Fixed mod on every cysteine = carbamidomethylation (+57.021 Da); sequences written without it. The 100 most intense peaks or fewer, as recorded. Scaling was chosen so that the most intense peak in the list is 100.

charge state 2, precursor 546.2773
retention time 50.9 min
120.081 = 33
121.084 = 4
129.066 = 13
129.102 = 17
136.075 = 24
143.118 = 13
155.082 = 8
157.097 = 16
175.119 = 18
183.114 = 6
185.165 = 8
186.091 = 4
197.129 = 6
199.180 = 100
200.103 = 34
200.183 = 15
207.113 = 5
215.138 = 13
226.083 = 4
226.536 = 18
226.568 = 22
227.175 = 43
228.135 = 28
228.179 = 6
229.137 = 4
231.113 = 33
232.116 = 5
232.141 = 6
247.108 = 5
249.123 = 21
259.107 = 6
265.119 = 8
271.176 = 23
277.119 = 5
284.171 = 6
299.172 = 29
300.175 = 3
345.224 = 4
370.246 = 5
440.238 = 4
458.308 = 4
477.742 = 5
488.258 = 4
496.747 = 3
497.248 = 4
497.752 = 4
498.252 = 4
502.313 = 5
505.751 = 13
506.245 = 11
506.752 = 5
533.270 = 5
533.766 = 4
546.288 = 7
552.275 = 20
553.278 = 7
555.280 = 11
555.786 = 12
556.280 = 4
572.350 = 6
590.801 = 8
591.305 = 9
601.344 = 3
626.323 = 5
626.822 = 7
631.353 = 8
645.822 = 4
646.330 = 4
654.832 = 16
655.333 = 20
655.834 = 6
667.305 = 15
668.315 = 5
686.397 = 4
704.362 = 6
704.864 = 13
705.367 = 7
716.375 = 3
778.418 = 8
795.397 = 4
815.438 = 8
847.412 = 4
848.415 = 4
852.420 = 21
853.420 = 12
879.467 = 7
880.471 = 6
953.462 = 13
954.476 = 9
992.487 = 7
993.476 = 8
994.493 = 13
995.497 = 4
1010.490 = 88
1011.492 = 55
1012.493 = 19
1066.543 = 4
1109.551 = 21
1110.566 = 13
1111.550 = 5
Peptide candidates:
1. EFENNILRG (0.90)
PTMs: none
Molecular formula: C47H74N14O16
Calculated monoisotopic mass: 1090.5407 Da
Precursor error: -0.6 ppm
Explained intensity: 8%
Cleavages seen: 6 of 8
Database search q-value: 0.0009
From protein: Sugar kinase, ribokinase (Ferpe_0507, H9UAV2)
Taxon: Fervidobacterium pennivorans
Precursor neutral mass: 1090.540 Da
Identified fragments: 232.141 -> y2 +RG; 345.224 -> y3 +L; 458.308 -> y4 +I; 572.350 -> y5 +N; 686.397 -> y6 +N; 815.438 -> y7 +E; 277.119 -> b2 +EF; 259.107 -> b2-H2O; 249.123 -> a2; 120.081 -> F immonium; 121.084 -> F immonium isotope
Further peaks fit a co-eluting peptide: LLVGAAVGTGKDTFER, charge 3, m/z 545.30; its peaks: 175.119 -> y1; 227.175 -> b2; 552.275 -> y4; 667.305 -> y5; 795.397 -> y6; 852.420 -> y7; 1010.490 -> y9

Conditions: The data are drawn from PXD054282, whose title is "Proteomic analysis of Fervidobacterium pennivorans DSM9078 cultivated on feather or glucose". Taxon: Fervidobacterium pennivorans DSM 9078. Experimental condition: strain: DSM 9078; genome: CP003260. Cleaved with trypsin. MS used: Orbitrap Exploris 480.